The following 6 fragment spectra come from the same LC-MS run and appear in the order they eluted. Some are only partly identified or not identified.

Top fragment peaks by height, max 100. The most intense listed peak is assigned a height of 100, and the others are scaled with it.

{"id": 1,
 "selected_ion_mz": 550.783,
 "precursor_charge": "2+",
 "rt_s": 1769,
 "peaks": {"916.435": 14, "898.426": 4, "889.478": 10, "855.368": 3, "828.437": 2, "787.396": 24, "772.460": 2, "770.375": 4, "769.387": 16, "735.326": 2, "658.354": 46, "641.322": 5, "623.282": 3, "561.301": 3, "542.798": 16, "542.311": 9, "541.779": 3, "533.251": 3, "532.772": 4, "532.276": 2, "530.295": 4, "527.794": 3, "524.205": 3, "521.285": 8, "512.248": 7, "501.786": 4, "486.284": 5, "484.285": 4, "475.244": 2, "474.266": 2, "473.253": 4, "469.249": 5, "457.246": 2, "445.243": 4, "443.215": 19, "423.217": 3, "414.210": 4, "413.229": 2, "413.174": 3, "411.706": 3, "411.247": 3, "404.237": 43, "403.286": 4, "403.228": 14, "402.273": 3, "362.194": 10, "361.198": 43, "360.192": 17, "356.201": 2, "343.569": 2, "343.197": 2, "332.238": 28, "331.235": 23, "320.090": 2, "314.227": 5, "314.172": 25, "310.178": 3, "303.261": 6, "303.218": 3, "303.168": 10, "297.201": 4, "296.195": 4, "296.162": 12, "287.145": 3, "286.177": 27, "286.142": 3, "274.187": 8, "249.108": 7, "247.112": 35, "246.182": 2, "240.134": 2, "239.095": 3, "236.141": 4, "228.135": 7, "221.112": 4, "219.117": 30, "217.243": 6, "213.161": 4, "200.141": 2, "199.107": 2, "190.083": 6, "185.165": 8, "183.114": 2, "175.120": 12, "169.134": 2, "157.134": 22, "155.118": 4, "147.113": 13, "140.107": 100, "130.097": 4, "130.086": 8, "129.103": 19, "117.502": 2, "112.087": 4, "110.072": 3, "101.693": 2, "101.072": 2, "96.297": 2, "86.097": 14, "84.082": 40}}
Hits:
  K(prop)EEPSNNVK 90%
Organism: Homo sapiens
Labelled peaks:
m/z 658.354: y6
m/z 84.082: immonium K-NH3
m/z 286.177: a2
m/z 314.172: b2
m/z 787.396: y7
m/z 157.134: a1
m/z 129.103: y1-H2O
m/z 443.215: b3
m/z 769.387: y7-H2O
m/z 916.435: y8
m/z 147.113: y1
m/z 296.162: b2-H2O
m/z 130.086: y1-NH3
m/z 512.248: int. PSNNV
m/z 641.322: y6-NH3
m/z 898.426: y8-H2O
m/z 770.375: y7-NH3
m/z 561.301: y5
m/z 541.779: prec-H2O 2+
m/z 474.266: y4
m/z 246.182: y2
m/z 457.246: y4-NH3
m/z 343.197: y3-NH3

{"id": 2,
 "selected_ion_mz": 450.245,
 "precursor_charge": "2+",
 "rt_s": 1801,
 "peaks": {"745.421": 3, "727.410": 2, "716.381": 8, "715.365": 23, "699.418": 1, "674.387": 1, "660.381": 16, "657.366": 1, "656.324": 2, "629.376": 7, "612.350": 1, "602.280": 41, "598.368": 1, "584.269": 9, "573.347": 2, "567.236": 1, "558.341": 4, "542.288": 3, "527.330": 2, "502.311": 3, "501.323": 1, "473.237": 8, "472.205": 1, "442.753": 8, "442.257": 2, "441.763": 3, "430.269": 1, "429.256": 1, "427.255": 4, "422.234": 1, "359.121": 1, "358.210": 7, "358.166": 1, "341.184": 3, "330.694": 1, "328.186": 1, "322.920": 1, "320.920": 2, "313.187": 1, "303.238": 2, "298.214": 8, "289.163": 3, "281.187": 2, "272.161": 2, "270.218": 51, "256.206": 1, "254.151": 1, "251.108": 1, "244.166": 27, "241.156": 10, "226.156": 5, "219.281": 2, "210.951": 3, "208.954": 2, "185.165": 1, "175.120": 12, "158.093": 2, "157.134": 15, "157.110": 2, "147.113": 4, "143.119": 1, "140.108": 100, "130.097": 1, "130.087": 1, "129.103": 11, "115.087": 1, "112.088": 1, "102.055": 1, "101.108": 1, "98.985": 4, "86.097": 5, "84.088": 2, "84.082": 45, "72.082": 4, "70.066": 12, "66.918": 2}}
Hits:
  K(prop)LEDNPK 90%
Organism: Homo sapiens
Labelled peaks:
m/z 270.218: a2
m/z 84.082: immonium K-NH3
m/z 602.280: y5
m/z 244.166: y2
m/z 715.365: y6
m/z 157.134: a1
m/z 70.066: immonium P
m/z 129.103: y1-H2O
m/z 584.269: y5-H2O
m/z 473.237: y4
m/z 298.214: b2
m/z 358.210: y3
m/z 86.097: immonium L/I
m/z 226.156: y2-H2O
m/z 427.255: b3
m/z 147.113: y1
m/z 341.184: y3-NH3
m/z 542.288: b4
m/z 281.187: b2-NH3
m/z 656.324: b5
m/z 359.121: int. EDN
m/z 130.087: y1-NH3
m/z 472.205: int. LEDN
m/z 102.055: immonium E
m/z 101.108: immonium K

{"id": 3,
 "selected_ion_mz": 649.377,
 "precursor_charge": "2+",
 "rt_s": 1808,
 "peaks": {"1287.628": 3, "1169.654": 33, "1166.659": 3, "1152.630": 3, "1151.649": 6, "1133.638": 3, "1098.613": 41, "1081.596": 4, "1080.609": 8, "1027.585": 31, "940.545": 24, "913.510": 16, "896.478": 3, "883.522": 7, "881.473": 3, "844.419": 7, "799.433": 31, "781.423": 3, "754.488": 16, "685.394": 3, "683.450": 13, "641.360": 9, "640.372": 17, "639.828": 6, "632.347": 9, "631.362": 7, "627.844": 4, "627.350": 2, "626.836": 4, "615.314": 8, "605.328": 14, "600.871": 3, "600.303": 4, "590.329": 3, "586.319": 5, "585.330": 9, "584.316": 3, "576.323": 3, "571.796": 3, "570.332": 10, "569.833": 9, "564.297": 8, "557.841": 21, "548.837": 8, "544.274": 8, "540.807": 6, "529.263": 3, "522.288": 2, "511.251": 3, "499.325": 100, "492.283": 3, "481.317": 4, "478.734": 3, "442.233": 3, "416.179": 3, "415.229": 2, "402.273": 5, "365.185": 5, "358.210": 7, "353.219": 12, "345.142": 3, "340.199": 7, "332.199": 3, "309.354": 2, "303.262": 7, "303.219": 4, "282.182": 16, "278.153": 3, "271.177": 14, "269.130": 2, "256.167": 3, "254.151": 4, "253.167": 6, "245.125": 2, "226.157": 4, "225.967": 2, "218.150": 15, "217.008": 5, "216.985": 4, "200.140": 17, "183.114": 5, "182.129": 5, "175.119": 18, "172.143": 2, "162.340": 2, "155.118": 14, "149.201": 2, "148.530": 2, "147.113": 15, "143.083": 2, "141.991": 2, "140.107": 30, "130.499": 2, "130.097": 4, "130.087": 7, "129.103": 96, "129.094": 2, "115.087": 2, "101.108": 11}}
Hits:
  KAASGEAK(prop)PK(prop)AK 90%
Labelled peaks:
m/z 499.325: y4
m/z 129.103: y1-H2O
m/z 1098.613: y10
m/z 1169.654: y11
m/z 799.433: b8
m/z 1027.585: y9
m/z 940.545: y8
m/z 640.372: prec-H2O 2+
m/z 200.140: b2
m/z 754.488: y6
m/z 282.182: int. K(prop)P
m/z 218.150: y2
m/z 147.113: y1
m/z 271.177: b3
m/z 683.450: y5
m/z 353.219: int. AK(prop)P
m/z 101.108: a1
m/z 585.330: y11 2+
m/z 544.274: b6
m/z 1080.609: b10
m/z 615.314: b7
m/z 130.087: y1-NH3
m/z 340.199: b4-H2O
m/z 358.210: b4
m/z 883.522: y7
m/z 253.167: b3-H2O
m/z 540.807: b10 2+
m/z 1151.649: b11
m/z 402.273: y3
m/z 182.129: b2-H2O
m/z 183.114: b2-NH3
m/z 1081.596: y10-NH3
m/z 481.317: y4-H2O
m/z 254.151: b3-NH3
m/z 781.423: b8-H2O
m/z 1152.630: y11-NH3
m/z 442.233: int. GEAK(prop)
m/z 576.323: b11 2+
m/z 256.167: int. AK(prop)
m/z 896.478: b9
m/z 345.142: int. ASGE
m/z 1133.638: b11-H2O
m/z 415.229: b5
m/z 115.087: int. AA-CO
m/z 172.143: a2
m/z 143.083: int. AA

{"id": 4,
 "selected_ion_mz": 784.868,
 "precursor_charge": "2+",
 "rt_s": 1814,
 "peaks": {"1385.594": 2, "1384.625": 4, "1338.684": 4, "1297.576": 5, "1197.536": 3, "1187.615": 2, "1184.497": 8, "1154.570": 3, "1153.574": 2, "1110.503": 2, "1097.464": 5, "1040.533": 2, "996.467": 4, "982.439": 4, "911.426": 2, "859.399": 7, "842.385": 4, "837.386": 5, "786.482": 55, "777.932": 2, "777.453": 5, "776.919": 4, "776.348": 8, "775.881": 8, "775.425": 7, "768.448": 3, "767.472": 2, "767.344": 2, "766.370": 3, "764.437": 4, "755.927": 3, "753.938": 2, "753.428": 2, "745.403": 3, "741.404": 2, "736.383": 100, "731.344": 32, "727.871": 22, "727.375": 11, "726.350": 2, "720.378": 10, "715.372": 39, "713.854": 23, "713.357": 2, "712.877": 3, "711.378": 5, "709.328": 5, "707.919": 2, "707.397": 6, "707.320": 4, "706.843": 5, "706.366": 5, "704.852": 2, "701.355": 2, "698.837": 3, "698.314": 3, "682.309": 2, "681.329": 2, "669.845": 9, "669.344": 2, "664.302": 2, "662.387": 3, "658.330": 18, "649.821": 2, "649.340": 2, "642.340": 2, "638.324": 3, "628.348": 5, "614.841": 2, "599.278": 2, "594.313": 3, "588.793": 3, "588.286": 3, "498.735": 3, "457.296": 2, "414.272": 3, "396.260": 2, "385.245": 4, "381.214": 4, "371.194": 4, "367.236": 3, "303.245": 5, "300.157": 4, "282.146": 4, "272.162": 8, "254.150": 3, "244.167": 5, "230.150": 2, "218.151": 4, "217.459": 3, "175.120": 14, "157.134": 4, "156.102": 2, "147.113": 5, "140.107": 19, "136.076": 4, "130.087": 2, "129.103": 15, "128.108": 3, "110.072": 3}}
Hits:
  K(prop)SLSDSESDDSKSK 40%
Labelled peaks:
m/z 129.103: y1-H2O
m/z 1184.497: y11
m/z 272.162: b2
m/z 776.348: prec-NH3 2+
m/z 244.167: a2
m/z 1097.464: y10
m/z 1297.576: y12
m/z 147.113: y1
m/z 157.134: a1
m/z 385.245: b3
m/z 1384.625: y13
m/z 982.439: y9
m/z 254.150: b2-H2O
m/z 367.236: b3-H2O
m/z 766.370: y7
m/z 130.087: y1-NH3

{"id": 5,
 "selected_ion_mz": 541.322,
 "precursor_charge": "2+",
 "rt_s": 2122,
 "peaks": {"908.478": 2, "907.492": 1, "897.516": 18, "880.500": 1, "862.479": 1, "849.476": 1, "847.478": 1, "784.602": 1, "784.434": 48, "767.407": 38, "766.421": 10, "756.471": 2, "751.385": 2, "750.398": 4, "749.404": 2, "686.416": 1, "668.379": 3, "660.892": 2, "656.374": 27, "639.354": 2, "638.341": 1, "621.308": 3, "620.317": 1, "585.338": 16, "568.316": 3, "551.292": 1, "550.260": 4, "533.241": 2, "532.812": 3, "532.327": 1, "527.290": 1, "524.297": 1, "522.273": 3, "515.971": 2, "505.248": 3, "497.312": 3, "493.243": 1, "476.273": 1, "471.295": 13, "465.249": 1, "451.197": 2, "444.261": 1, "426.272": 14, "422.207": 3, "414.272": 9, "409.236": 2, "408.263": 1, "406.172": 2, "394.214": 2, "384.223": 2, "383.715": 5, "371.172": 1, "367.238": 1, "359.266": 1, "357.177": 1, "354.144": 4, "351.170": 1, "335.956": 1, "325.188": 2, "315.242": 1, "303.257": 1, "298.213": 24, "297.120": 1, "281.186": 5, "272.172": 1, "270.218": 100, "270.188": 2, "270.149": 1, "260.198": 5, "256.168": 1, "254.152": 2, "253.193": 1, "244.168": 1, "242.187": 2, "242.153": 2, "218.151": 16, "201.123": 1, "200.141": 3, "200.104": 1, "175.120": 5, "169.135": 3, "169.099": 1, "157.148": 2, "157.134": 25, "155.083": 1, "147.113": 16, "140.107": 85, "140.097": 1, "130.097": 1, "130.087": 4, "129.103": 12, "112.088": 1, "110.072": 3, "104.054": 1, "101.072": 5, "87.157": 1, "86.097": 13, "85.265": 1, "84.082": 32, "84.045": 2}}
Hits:
  K(prop)LQANGPVAK 90%
Organism: Homo sapiens
Labelled peaks:
m/z 270.218: a2
m/z 784.434: y8
m/z 767.407: y8-NH3
m/z 84.082: immonium K-NH3
m/z 656.374: y7
m/z 157.134: a1
m/z 298.213: b2
m/z 897.516: y9
m/z 585.338: y6
m/z 218.151: y2
m/z 147.113: y1
m/z 426.272: b3
m/z 471.295: y5
m/z 86.097: immonium L/I
m/z 129.103: y1-H2O
m/z 414.272: y4
m/z 101.072: immonium Q
m/z 281.186: b2-NH3
m/z 130.087: y1-NH3
m/z 668.379: b6
m/z 497.312: b4
m/z 532.812: prec-NH3 2+
m/z 568.316: y6-NH3
m/z 200.141: y2-H2O
m/z 254.152: int. GPV
m/z 639.354: y7-NH3
m/z 84.045: immonium Q-NH3
m/z 325.188: int. GPVA
m/z 200.104: int. QA
m/z 371.172: int. QANG
m/z 408.263: b3-H2O
m/z 201.123: y2-NH3
m/z 155.083: int. GP

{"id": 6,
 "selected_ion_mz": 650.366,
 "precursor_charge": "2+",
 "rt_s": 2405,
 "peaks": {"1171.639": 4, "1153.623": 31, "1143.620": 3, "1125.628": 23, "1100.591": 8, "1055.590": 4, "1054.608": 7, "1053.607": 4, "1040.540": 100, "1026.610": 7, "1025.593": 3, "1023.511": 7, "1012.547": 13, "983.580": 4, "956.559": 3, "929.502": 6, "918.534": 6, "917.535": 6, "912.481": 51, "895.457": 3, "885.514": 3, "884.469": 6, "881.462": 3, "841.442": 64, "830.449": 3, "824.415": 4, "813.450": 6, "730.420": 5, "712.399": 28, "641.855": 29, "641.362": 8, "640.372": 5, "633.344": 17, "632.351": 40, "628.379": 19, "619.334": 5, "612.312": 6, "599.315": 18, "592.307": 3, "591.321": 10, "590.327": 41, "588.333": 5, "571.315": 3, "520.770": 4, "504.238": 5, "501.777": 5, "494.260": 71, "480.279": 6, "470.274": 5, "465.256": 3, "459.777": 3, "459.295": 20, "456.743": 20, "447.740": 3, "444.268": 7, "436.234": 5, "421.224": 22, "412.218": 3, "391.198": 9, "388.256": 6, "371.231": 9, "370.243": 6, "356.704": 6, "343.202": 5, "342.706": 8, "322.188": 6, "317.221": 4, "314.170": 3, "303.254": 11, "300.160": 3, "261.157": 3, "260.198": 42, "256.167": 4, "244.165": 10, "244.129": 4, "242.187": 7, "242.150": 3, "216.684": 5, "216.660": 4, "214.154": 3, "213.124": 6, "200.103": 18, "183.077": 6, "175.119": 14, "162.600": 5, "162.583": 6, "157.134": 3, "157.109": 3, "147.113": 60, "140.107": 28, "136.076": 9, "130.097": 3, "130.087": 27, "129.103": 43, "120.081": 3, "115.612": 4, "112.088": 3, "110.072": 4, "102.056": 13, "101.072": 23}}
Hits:
  RK(prop)EEIEAQIK 90%
Organism: Homo sapiens
Labelled peaks:
m/z 1040.540: b8
m/z 841.442: b6
m/z 147.113: y1
m/z 912.481: b7
m/z 129.103: y1-H2O
m/z 260.198: y2
m/z 1153.623: b9
m/z 641.855: prec-NH3 2+
m/z 712.399: b5
m/z 130.087: y1-NH3
m/z 1125.628: a9
m/z 101.072: immonium Q
m/z 421.224: b6 2+
m/z 456.743: b7 2+
m/z 459.295: y4
m/z 599.315: b4
m/z 200.103: int. AQ
m/z 102.056: immonium E
m/z 1012.547: a8
m/z 371.231: y3-NH3
m/z 641.362: prec-H2O 2+
m/z 1023.511: b8-NH3
m/z 242.187: y2-H2O
m/z 356.704: b5 2+
m/z 813.450: a6
m/z 388.256: y3
m/z 370.243: y3-H2O
m/z 470.274: b3
m/z 588.333: y5
m/z 520.770: b8 2+
m/z 824.415: b6-NH3
m/z 895.457: b7-NH3
m/z 242.150: int. QI
m/z 571.315: y5-NH3
m/z 447.740: b7-H2O 2+
m/z 1143.620: y9
m/z 214.154: int. QI-CO
m/z 314.170: int. K(prop)E
m/z 112.088: immonium R-NH3
m/z 412.218: b6-H2O 2+

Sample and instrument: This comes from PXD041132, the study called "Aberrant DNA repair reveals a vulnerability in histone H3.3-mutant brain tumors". organism=Homo sapiens. The study asks how pediatric glioma histone H3.3 mutations (K27M, G34R, G34V) affect histone modifications alongside aberrant DNA repair. U2OS cells expressing SNAP-tagged wild-type or mutant H3.3 were extracted, and histone bands were profiled for post-translational modifications by label-free LC-MS/MS, with solvent blanks included. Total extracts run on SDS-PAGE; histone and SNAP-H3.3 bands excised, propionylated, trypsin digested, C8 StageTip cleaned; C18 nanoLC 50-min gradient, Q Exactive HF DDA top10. Sample details: strain: U2OS; material: cells (histone gel bands from total extract). Proteins were cut into peptides with trypsin. Acquired on Q Exactive HF with HCD.